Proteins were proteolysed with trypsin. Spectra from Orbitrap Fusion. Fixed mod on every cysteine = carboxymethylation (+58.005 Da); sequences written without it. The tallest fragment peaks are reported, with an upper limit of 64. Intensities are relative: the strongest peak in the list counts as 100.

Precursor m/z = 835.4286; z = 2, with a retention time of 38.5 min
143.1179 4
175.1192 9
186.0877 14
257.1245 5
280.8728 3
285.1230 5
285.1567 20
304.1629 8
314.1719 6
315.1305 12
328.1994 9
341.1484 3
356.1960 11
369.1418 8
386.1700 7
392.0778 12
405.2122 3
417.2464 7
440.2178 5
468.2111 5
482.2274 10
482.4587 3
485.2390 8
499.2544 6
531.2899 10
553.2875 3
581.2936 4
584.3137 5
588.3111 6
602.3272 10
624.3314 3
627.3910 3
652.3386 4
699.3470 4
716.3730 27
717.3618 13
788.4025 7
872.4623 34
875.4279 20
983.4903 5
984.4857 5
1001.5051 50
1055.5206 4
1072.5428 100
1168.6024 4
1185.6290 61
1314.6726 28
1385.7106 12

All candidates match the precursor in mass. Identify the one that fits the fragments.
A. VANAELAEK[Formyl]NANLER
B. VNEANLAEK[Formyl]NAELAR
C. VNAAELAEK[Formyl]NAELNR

Answer: A
Totals of matched b and y ions: 15 for A, 2 for B and 13 for C.

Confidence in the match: good, 90%
Matched peaks:
143.1179	a2
175.1192	y1
186.0877	int AN
257.1245	int ANA
285.1567	b3
304.1629	y2
314.1719	int AEL
315.1305	int NAE
328.1994	a4
356.1960	b4
386.1700	int ANAE
417.2464	y3
468.2111	b5-NH3
485.2390	b5
531.2899	y4
581.2936	b6-NH3
584.3137	y5-H2O
602.3272	y5
652.3386	b7-NH3
699.3470	y6-NH3
716.3730	y6
872.4623	y7
983.4903	y8-H2O
984.4857	y8-NH3
1001.5051	y8
1055.5206	y9-NH3
1072.5428	y9
1168.6024	y10-NH3
1185.6290	y10
1314.6726	y11
1385.7106	y12